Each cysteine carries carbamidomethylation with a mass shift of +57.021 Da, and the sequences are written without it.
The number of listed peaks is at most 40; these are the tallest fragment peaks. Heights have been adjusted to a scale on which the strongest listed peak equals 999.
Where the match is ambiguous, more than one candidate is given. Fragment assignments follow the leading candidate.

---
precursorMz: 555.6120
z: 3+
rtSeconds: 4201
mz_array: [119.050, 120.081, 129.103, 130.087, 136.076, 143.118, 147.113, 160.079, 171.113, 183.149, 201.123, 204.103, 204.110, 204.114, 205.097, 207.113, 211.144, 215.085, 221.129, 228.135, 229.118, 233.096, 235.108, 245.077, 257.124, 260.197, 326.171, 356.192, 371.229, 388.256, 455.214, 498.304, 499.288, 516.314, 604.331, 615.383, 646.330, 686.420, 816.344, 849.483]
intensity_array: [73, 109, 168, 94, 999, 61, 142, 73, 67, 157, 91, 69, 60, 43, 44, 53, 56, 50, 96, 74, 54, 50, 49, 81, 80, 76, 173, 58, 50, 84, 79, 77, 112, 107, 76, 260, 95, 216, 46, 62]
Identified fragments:
147.113 y1 +K
260.197 y2 +L
388.256 y3 +Q
516.314 y4 +Q
615.383 y5 +V
686.420 y6 +A
849.483 y7 +Y
233.096 b2 +MT
816.344 b7
129.103 y1-H2O
130.087 y1-NH3
371.229 y3-NH3
498.304 y4-H2O
499.288 y4-NH3
215.085 b2-H2O
143.118 int. AV-CO
171.113 int. AV
183.149 int. PI-CO
201.123 int. ID-CO
207.113 int. YA-CO
211.144 int. PI
228.135 int. VQ
229.118 int. ID
235.108 int. YA
245.077 int. DE
257.124 int. QQ
326.171 int. PID
356.192 int. VQQ
455.214 int. EPID
136.076 imm Y
Putative peptide: MTEPIDEYAVQQLK - 0.99
PTMs: none
Monoisotopic mass: 1663.8127 Da
Precursor error: +0.9 ppm
Backbone bonds with an ion: 8 of 13
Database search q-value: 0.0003
Neutral mass: 1663.814 Da
Specificity: one end was not made by the enzyme
Stretches of unproven order: M1-T2, E3-E7

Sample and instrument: The sample was digested using trypsin. Which instrument? Q Exactive.